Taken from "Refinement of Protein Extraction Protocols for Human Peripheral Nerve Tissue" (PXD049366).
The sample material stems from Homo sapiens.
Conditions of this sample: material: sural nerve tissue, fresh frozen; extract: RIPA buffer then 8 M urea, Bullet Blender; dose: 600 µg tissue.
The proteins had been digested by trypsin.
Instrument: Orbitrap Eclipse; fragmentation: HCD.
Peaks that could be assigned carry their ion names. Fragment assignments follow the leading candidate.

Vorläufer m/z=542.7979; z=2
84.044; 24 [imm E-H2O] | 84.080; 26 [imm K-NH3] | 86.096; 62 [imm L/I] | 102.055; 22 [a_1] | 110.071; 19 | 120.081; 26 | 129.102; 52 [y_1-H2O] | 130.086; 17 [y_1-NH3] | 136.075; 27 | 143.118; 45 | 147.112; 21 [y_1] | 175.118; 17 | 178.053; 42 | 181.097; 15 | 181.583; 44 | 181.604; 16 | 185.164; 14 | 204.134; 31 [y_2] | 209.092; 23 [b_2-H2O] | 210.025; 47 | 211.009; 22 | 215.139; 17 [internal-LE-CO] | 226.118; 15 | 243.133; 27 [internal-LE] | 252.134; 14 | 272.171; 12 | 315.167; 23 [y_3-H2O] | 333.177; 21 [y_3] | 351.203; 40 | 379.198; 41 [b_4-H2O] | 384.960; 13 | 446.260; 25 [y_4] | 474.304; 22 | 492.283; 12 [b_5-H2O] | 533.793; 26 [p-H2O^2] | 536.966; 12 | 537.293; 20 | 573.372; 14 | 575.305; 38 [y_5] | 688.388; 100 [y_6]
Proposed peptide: EPAVLELEGK - very high, 99%
Elemental formula: C48H81N11O17
Calculated monoisotopic mass: 1083.5812 Da
Precursor mass error: +0.1 ppm
Explained intensity: 55%
Cleavages seen: 6 of 9
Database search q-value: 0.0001
Neutral mass: 1083.581 Da